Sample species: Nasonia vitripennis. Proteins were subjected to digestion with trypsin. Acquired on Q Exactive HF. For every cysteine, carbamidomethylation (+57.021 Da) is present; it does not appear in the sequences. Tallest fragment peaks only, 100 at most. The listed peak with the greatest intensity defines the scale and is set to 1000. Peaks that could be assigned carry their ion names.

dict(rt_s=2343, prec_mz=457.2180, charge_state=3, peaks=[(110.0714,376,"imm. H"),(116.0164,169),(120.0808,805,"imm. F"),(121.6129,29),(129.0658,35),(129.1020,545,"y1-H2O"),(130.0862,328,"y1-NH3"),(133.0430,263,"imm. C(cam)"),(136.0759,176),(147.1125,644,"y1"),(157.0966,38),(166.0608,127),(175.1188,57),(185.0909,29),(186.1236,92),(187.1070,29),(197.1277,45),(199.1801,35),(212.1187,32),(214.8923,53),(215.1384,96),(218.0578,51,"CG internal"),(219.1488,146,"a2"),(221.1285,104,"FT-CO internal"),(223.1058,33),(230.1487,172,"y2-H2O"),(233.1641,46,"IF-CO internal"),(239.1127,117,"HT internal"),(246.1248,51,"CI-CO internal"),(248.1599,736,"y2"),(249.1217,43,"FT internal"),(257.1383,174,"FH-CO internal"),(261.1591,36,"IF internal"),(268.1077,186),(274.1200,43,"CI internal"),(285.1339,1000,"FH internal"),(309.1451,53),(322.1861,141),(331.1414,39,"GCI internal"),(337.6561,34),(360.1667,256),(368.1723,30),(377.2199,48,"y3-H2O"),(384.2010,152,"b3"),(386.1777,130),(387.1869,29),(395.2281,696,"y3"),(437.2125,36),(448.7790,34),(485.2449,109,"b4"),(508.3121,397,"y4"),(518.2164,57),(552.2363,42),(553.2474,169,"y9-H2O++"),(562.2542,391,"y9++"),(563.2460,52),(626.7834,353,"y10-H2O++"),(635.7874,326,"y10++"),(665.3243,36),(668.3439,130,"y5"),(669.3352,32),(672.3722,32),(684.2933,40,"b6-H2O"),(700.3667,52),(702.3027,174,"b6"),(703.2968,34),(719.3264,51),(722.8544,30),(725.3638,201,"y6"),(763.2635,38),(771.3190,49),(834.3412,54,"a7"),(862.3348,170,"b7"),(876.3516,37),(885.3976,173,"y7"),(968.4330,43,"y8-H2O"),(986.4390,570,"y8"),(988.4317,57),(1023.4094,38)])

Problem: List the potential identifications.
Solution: VFHTCGCIFTK
Confidence: 0.99

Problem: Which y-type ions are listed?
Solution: y1, y2, y3, y4, y5, y6, y7, y8, y9 and y10.

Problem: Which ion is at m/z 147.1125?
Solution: m/z 147.1125 is labelled y1, which refers to the last residue (K), charge 1+.

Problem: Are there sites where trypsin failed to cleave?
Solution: The peptide contains none.